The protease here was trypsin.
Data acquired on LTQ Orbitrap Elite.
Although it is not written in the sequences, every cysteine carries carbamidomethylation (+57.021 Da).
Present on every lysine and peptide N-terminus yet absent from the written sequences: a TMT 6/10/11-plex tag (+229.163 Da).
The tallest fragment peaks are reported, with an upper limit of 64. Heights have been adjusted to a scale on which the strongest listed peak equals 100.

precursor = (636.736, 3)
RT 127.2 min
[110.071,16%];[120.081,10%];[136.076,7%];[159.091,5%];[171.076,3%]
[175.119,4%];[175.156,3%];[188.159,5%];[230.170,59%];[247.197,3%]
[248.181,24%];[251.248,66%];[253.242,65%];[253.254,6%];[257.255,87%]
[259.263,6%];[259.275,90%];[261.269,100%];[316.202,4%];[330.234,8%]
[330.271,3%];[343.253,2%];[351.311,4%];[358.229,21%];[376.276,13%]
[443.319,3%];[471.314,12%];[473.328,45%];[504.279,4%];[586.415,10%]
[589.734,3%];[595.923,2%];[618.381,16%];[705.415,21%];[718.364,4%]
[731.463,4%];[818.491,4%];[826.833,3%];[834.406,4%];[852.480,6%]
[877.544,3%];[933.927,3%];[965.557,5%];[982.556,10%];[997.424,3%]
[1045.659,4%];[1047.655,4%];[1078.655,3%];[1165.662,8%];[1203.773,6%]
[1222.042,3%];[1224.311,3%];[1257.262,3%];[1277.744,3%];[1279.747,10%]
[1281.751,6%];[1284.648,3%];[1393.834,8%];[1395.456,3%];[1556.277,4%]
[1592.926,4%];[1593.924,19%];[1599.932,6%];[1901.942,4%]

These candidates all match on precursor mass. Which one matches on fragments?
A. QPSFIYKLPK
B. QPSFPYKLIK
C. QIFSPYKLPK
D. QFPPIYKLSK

QIFSPYKLPK, labeled C. b and y ions that find a matching peak: 4 for A, 2 for B, 7 for C and 2 for D.

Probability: 0.99
Identified fragments: 376.276 (y1) | 473.328 (y2) | 586.415 (y3) | 358.229 (b1) | 471.314 (b2) | 618.381 (b3) | 705.415 (b4) | 330.234 (a1) | 443.319 (a2) | 120.081 (imm F) | 136.076 (imm Y) | 230.170 (whole tag)